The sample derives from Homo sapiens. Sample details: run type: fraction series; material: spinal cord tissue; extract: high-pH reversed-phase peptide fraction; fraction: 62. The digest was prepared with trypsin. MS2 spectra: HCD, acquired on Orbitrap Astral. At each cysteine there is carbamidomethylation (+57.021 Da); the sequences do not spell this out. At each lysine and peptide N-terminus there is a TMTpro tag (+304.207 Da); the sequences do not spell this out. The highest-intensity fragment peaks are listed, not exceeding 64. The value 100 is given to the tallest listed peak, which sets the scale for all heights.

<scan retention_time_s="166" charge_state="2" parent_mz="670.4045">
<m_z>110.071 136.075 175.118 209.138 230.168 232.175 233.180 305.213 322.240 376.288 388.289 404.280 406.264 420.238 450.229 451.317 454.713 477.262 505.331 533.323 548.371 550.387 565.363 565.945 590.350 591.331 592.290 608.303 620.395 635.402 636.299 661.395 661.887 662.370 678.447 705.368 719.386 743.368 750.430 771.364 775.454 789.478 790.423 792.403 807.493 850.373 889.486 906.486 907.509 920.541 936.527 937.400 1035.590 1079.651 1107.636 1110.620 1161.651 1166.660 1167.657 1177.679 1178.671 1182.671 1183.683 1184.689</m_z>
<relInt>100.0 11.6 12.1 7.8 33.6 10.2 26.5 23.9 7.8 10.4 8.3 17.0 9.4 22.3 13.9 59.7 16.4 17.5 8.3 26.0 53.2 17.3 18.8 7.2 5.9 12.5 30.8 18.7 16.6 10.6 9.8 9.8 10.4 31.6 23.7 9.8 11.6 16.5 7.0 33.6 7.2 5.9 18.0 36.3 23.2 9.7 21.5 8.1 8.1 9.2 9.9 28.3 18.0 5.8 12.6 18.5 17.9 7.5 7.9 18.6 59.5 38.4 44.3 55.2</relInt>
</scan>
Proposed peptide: VEEGAVK, probability 0.99
PTMs: only the fixed ones
Theoretical neutral mass: 1338.8004 Da
Bonds covered: 6 of 6
Peptide ends: one end was not made by the enzyme
Order not fixed by the main ion series: none
Labelled peaks: 305.213 (whole tag), 376.288 (a1), 404.280 (b1), 451.317 (y1), 505.331 (a2), 533.323 (b2), 550.387 (y2), 661.395 (precursor-H2O++), 661.887 (precursor-NH3++), 662.370 (b3), 678.447 (y4), 719.386 (b4), 789.478 (y5-H2O), 790.423 (b5), 807.493 (y5), 889.486 (b6), 936.527 (y6)